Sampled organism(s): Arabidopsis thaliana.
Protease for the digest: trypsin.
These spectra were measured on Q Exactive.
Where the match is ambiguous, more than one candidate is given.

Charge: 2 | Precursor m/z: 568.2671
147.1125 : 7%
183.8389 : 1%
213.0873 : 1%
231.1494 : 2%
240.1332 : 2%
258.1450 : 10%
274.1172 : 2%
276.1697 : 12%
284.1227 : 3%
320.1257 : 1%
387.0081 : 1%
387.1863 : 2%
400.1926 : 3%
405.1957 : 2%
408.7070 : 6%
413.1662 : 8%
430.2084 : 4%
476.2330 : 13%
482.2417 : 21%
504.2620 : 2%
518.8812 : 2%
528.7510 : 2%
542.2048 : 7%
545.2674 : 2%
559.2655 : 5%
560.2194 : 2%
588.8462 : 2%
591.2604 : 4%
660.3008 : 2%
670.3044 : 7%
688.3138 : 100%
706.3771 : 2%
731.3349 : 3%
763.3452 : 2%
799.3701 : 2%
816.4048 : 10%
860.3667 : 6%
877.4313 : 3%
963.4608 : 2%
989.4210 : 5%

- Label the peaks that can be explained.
    147.1125 y1
  213.0873 internal PD
  258.1450 y2-H2O
  276.1697 internal FK
  284.1227 internal PDA
  320.1257 b3
  387.1863 y3-H2O
  400.1926 y7-NH3 2+
  405.1957 y3
  408.7070 y7 2+
  413.1662 internal PDAE
  430.2084 b4-H2O
  476.2330 y4
  482.2417 y8 2+
  542.2048 internal PDAEE
  545.2674 b5
  559.2655 parent-H2O 2+
  591.2604 y5
  660.3008 b6
  670.3044 y6-H2O
  688.3138 y6
  731.3349 b7
  799.3701 y7-NH3
  816.4048 y7
  860.3667 b8
  963.4608 y8
  989.4210 b9

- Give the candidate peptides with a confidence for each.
  GDFKPDAEEK
Match confidence: 0.99

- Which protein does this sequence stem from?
  (thale cress) hypothetical protein (AT9943_LOCUS12938, A0A7G2EVA7), residues 241 to 250 (not unique: other genes encoding it, 2).

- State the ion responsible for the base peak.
  You are looking at y6 at m/z 688.3138, which corresponds to the last 6 residues (PDAEEK), charge 1+.

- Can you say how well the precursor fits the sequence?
  The theoretical m/z is 568.2669, which gives an error of +0.3 ppm.